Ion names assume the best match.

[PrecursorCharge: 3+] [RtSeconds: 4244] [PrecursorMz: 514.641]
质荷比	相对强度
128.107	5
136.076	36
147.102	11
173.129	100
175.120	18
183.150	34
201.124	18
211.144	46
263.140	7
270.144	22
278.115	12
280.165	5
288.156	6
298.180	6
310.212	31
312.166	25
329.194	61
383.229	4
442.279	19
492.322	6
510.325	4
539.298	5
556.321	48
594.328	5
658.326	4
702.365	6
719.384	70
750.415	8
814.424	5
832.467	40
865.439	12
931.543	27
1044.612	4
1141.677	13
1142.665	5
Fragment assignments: 173.129 a2, 719.384 y6, 329.194 y3, 556.321 y5, 211.144 internal-IP, 832.467 y7, 136.076 imm. Y, 183.150 internal-IP-CO, 310.212 internal-PLV, 931.543 y8, 312.166 y3-NH3, 270.144 b3-H2O, 442.279 y4, 175.120 y1, 201.124 b2, 1141.677 y10, 278.115 internal-YN, 288.156 b3, 298.180 internal-SIP, 702.365 y6-NH3, 539.298 y5-NH3, 280.165 internal-SIP-H2O, 383.229 b4-H2O
Best match: SISIPLVIYNIPGR - 0.99
Modifications: none
Monoisotopic mass: 1540.8977 Da
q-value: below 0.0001
Precursor neutral mass: 1540.901 Da
Stretches of unproven order: S1-I2, P5-L6, P12-G13

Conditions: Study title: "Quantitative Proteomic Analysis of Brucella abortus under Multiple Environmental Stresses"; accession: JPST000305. Taxonomy: Brucella abortus. Sample details: strain: 104-M; material: cells. The protease used was trypsin. Note that the instrument was Q Exactive.